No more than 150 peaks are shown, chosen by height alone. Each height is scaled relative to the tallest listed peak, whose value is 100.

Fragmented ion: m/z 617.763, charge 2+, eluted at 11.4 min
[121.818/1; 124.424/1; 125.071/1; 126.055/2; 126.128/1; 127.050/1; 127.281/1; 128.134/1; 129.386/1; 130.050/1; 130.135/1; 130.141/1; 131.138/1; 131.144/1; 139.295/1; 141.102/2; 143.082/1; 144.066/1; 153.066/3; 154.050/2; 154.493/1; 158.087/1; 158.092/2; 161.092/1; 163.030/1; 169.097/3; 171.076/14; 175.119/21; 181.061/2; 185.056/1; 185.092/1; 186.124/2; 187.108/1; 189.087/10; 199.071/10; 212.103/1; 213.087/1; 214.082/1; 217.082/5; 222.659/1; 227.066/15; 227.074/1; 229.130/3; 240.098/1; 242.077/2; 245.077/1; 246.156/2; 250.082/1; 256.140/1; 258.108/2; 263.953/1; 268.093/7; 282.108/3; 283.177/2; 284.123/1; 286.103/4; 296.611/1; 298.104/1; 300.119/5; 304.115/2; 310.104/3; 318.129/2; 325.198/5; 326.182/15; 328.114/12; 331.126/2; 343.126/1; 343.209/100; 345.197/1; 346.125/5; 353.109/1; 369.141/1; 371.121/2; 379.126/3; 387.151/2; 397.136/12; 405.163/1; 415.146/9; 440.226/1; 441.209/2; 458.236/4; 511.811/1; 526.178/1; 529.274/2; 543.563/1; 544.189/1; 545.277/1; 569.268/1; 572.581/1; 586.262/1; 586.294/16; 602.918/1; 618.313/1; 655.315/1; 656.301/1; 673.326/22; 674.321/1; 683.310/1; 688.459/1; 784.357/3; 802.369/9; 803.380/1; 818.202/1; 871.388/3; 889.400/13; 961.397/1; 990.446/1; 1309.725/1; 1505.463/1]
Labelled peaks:
ion	m/z
y(3)	343.209
y(7)	673.326
y(1)	175.119
y(6)	586.294
y(3)-NH3	326.182
b(2)-H2O	227.066
TS-H2O internal	171.076
y(9)	889.400
b(3)-H2O	328.114
TS internal	189.087
y(8)	802.369
b(4)-H2O	415.146
y(3)-H2O	325.198
b(3)	346.125
a(2)	217.082
DTS-H2O internal	286.103
y(4)	458.236
PA internal	169.097
y(2)-NH3	229.130
y(9)-H2O	871.388
y(8)-H2O	784.357
a(3)	318.129
PA-CO internal	141.102
y(4)-NH3	441.209
SGAD internal	331.126
y(5)	529.274
y(2)	246.156
DTS internal	304.115
y(1)-NH3	158.092
b(5)-H2O	544.189
TSES internal	405.163
y(7)-H2O	655.315
TS-CO internal	161.092
y(6)-NH3	569.268
ADP internal	284.123
y(7)-NH3	656.301
y(10)	990.446
b(2)	245.077
y(4)-H2O	440.226
DP-CO internal	185.092
DP internal	213.087
tag reporter	126.128
tag reporter	130.141
tag reporter	131.138
tag reporter	131.144
tag reporter	128.134
tag reporter	130.135
Sequence: (+42.01)-SDTSESGADPAR (prob. 0.99)
PTMs: acetylation on the N-terminus | Elemental formula: C47H75N15O24 | Theoretical neutral mass: 1233.5109 Da | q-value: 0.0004 | Taxon: Rattus norvegicus | Order not shown by the fragments: S1-D2

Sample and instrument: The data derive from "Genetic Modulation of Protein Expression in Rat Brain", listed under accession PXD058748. The sample comes from Rattus norvegicus. Sample conditions: material: whole brain. The protease here was trypsin. The measurements used Orbitrap Fusion as the mass spectrometer and HCD for fragmentation.